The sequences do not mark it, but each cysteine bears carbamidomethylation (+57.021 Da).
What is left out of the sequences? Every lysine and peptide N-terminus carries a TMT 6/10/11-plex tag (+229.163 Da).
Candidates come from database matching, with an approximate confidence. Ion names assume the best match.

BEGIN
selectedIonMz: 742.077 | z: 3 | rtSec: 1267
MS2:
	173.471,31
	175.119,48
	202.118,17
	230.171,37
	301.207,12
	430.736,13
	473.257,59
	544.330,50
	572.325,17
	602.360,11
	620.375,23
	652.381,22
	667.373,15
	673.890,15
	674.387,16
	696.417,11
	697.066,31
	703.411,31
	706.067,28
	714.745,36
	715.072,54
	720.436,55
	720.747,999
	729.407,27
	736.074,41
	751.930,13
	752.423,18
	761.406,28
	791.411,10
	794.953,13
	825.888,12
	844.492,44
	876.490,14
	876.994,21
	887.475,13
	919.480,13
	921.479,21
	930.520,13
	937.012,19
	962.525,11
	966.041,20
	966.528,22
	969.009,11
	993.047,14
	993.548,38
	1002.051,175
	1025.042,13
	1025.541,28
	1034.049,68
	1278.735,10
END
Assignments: y1 175.119, cleaved tag 230.171, b1 301.207, b3 473.257, a4 544.330, b4 572.325, y5 602.360, b8^2 652.381, y9^2 696.417, y6 703.411, prec-CH4SO^3 720.747, prec-H2O^3 736.074, b9^2 761.406, y12-CH4SO^2 844.492, y12^2 876.490, y12^2 isotope 876.994, b12^2 919.480, y7 921.479, y14^2 962.525, b13^2 969.009, b14^2 1025.541, y8 1278.735
Leading candidate: AGDVM(ox)NIKW(diox)TNTVLR, 0.90
Explained intensity: 65%
Cleavages seen: 11 of 14
Measured neutral mass: 2223.209 Da

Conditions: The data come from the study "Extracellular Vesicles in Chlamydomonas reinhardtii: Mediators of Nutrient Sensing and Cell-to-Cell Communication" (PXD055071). Sample: Chlamydomonas reinhardtii. Enzymatic digestion was performed using trypsin. Mass spectrometer: Orbitrap Fusion. Fragmentation method: HCD.